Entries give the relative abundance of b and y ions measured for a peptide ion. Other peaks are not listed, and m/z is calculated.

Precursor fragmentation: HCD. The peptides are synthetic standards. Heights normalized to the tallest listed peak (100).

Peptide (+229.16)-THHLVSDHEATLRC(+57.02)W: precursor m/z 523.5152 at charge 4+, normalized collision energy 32
205.097 10 y1
340.521 7 b7+++
365.128 12 y2
368.184 7 y5++
386.207 31 b8+++
429.221 79 b9+++
452.900 38 b10+++
510.277 48 b7++
521.229 33 y3
536.753 17 y8++
576.311 5 b13+++
578.807 45 b8++
629.655 5 b14+++
634.313 55 y4
643.328 12 b9++
678.847 7 b10++
735.361 100 y5
806.398 90 y6
935.440 17 y7
1072.499 5 y8

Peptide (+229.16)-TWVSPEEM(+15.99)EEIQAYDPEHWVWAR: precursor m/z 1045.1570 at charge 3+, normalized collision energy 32
175.119 18 y1
246.156 9 y2
331.218 9 b1
427.725 21 y6++
432.235 28 y3
517.297 19 b2
531.304 21 y4
540.772 63 y8++
598.286 9 y9++
616.366 66 b3
679.817 5 y10++
703.398 100 b4
715.336 11 y11++
717.383 33 y5
835.907 9 y13++
854.442 18 y6
929.493 31 b6
1058.536 34 b7
1080.537 99 y8
1195.564 25 y9
1205.571 8 b8
1334.614 7 b9
1358.628 22 y10
1429.665 20 y11
1463.656 10 b10
1557.723 13 y12

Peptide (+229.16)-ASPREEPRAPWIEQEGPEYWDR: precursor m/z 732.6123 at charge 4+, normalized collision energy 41
175.119 100 y1
290.146 11 y2
301.207 15 b1
321.200 14 b4++
384.882 19 b8+++
385.722 6 b5++
388.239 30 b2
408.561 2 b9+++
433.196 6 y6++
440.912 5 b10+++
450.243 42 b6++
476.225 19 y3
498.769 5 b7++
502.939 14 b11+++
540.633 8 b12+++
576.820 7 b8++
583.648 24 b13+++
612.338 2 b9++
626.334 15 b14+++
639.289 42 y4
641.393 2 b4
660.865 3 b10++
669.348 9 b15+++
688.355 14 b16+++
720.706 2 b17+++
753.904 9 b11++
763.720 8 b18+++
768.331 14 y5
810.446 3 b12++
865.384 18 y6
874.968 11 b13++
899.478 8 b6
918.443 2 b21+++
922.405 40 y7
938.997 3 b14++
1003.518 4 b15++
1014.982 5 y16++
1032.029 6 b16++
1051.448 12 y8
1080.555 2 b17++
1145.077 2 b18++
1179.506 5 y9
1308.549 5 y10

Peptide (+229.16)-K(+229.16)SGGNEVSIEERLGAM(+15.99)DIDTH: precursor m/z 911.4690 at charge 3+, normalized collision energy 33
156.077 100 y1
257.124 60 y2
294.218 2 b1++
372.151 17 y3
394.755 1 b4++
451.777 4 b5++
485.235 11 y4
516.298 25 b6++
565.832 21 b7++
587.428 11 b1
600.262 3 y5
609.348 19 b8++
637.296 3 y11++
665.890 5 b9++
674.460 1 b2
730.411 8 b10++
731.482 1 b3
794.933 4 b11++
801.875 1 y14++
872.983 12 b12++
929.525 5 b13++
958.036 3 b14++
993.555 6 b15++
1031.589 6 b6
1067.072 2 b16++
1124.586 19 b17++
1130.657 4 b7
1181.128 4 b18++
1238.641 34 b19++
1289.165 14 b20++
1330.773 2 b9
1459.816 3 b10

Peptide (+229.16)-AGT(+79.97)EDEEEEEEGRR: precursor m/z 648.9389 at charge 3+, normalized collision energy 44
166.114 2 y2++
175.119 100 y1
194.624 43 y3++
259.146 30 y4++
301.207 25 b1
323.667 28 y5++
331.220 3 y2
358.229 25 b2
388.188 32 y6++
388.242 14 y3
452.710 23 y7++
517.231 14 y8++
581.752 57 y9++
639.266 11 y10++
646.327 9 y5
703.787 4 y11++
775.369 8 y6
783.312 12 b5
904.412 4 y7
912.355 5 b6

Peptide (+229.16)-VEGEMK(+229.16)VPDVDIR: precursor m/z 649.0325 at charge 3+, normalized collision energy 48
175.119 43 y1
288.203 100 y2
329.239 8 b1
458.281 6 b2
502.298 5 y4
515.303 3 b3
566.825 5 b6++
616.360 5 b7++
644.345 8 b4
714.378 2 y6
722.400 2 b9++
775.386 3 b5

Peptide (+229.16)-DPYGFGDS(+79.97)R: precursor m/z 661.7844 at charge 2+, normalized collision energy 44
175.119 27 y1
345.197 100 b1
442.250 9 b2
605.313 10 b3
662.335 29 b4
809.403 5 b5
866.425 4 b6